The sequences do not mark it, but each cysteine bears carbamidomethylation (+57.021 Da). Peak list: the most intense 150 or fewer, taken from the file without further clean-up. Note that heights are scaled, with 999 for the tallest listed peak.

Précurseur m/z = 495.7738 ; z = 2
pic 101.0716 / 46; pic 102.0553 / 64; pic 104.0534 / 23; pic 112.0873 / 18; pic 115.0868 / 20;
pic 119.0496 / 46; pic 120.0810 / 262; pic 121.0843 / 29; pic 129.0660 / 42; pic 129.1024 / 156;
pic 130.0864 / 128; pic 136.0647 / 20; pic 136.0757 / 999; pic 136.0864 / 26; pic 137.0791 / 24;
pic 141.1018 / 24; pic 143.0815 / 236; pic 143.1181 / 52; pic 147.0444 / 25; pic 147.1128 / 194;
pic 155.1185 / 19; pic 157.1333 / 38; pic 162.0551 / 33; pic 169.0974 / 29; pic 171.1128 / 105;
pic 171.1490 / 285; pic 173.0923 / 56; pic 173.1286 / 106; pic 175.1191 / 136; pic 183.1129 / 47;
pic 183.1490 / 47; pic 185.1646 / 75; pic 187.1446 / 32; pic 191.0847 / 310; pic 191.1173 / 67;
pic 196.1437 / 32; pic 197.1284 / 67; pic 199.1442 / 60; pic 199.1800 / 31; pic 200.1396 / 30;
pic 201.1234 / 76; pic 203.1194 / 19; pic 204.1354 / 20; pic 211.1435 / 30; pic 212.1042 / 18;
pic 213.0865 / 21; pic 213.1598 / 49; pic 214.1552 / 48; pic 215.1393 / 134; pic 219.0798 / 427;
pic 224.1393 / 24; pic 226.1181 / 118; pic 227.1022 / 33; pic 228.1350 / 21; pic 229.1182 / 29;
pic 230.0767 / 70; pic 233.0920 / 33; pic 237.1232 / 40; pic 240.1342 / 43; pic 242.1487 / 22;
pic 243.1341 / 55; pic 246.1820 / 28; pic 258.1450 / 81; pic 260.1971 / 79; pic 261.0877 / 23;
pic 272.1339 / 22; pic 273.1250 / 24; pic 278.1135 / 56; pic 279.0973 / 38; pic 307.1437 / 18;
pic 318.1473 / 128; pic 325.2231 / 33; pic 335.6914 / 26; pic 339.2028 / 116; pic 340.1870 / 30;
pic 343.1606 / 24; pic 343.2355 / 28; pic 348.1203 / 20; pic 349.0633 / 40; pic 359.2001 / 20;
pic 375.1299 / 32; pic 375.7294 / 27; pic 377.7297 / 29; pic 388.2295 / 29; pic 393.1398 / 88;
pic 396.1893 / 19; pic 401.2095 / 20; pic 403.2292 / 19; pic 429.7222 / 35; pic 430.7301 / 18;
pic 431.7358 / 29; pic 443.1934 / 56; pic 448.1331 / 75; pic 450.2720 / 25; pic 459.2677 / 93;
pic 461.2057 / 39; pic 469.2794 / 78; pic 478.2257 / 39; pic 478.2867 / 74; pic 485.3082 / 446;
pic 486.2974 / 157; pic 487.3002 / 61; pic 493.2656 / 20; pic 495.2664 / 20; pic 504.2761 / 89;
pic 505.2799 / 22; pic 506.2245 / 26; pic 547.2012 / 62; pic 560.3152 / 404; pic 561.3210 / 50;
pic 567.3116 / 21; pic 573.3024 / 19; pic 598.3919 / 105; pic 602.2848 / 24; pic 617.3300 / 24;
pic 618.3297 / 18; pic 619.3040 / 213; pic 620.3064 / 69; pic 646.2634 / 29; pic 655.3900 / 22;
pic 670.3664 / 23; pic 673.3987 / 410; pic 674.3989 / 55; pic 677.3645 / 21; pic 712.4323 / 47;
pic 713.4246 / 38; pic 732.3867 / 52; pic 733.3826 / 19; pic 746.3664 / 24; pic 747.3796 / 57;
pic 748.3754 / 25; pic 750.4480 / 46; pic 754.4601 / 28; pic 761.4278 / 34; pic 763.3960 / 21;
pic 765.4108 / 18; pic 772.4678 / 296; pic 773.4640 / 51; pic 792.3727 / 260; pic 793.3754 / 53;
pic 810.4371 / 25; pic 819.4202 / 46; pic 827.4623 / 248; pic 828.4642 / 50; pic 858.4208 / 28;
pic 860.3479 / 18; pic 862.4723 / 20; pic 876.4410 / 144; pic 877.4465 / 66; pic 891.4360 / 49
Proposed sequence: SMVLTAVNR (99%)
Molecular formula: C41H75N13O13S; Theoretical neutral mass: 989.5328 Da; Error: +0.2 ppm; Matched intensity: 23%; Backbone bonds with an ion: 6 of 8; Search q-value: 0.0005; Protein match: Arginine biosynthesis bifunctional protein ArgJ, chloroplastic (AXG93_1502s1210, A0A176WEK2); Protein's organism: Marchantia polymorpha; Observed mass: 989.533 Da
Fragment matches: 175.1191 = y1, 388.2295 = y3, 459.2677 = y4, 560.3152 = y5, 673.3987 = y6, 772.4678 = y7, 219.0798 = b2, 318.1473 = b3, 272.1339 = y2-NH3, 655.3900 = y6-H2O, 754.4601 = y7-H2O, 377.7297 = y7-H2O++, 191.0847 = a2, 104.0534 = imm M, 112.0873 = imm R-NH3, 561.3210 = y5 M+1, 674.3989 = y6 M+1, 773.4640 = y7 M+1

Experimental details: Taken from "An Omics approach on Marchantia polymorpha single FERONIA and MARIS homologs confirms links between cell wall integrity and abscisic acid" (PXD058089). Sample organism: Marchantia polymorpha. Conditions of this sample: run type: fraction series; material: thallus with rhizoids; pooled conditions: Tak-1, Tak-2, Mpfer-1, Mpmri-1; extract: strong cation exchange fractionation; fraction: SCX fraction 5. Digest: trypsin. Fragmentation by HCD; spectra measured on Q Exactive Plus.